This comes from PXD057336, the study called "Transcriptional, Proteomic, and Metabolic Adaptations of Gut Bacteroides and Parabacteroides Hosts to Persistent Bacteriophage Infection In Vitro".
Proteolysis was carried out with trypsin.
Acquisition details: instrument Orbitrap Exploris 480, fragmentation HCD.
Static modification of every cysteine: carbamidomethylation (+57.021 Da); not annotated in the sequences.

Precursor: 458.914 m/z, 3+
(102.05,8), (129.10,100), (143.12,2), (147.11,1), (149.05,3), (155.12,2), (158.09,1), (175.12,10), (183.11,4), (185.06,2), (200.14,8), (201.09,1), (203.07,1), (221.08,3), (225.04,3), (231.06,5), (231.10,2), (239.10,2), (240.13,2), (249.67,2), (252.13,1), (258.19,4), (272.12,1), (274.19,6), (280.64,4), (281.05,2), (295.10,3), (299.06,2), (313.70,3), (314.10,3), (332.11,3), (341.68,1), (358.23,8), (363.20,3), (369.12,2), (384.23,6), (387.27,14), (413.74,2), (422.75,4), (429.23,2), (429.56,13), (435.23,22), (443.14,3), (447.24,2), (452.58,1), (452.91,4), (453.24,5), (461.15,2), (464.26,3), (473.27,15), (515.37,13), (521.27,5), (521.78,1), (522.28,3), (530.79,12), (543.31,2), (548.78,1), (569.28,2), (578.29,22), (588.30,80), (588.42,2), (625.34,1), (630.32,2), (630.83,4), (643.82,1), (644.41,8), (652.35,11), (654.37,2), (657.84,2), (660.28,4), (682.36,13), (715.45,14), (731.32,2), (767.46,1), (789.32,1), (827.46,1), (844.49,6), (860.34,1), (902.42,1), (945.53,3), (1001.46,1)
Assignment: AKDDTEAEKLVR - 99%
Elemental formula: C57H99N17O22
Calculated mass: 1373.7151 Da
Intensity explained: 56%
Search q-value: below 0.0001
From protein: 3-methyl-2-oxobutanoate hydroxymethyltransferase (panB, A0A6N2U994)
Protein positions: 164-175
Taxon: Bacteroides intestinalis
Order taken from the database: none
Fragment annotation:
y10²⁺: 588.30
y11³⁺: 435.23
y8²⁺: 473.27
y3: 387.27
y6: 715.45
y4: 515.37
y9²⁺: 530.79
y11²⁺: 652.35
y1: 175.12
y5: 644.41
imm E: 102.05
b2: 200.14
y6²⁺: 358.23
y7: 844.49
y2: 274.19
precursor-NH3³⁺: 453.24
internal DD: 231.06
precursor-H2O³⁺: 452.91
b2-NH3: 183.11
b6: 660.28
y4²⁺: 258.19
y7²⁺: 422.75
internal DDT: 332.11
internal DDT-H2O: 314.10
y9-NH3²⁺: 522.28
y8: 945.53
y5-H2O²⁺: 313.70
b7: 731.32
internal DDTE: 461.15
y7-H2O²⁺: 413.74
internal TE: 231.10
y4-NH3²⁺: 249.67
internal DD-CO: 203.07
y9-H2O²⁺: 521.78
y1-NH3: 158.09
y7-NH3: 827.46
internal EA: 201.09
Likely interfering peptide: IGRGPGSGLGGTSTR, 3+, precursor 458.25. Ions: y3 363.20, y5 521.27, y6 578.29, b7 625.34, b8 682.36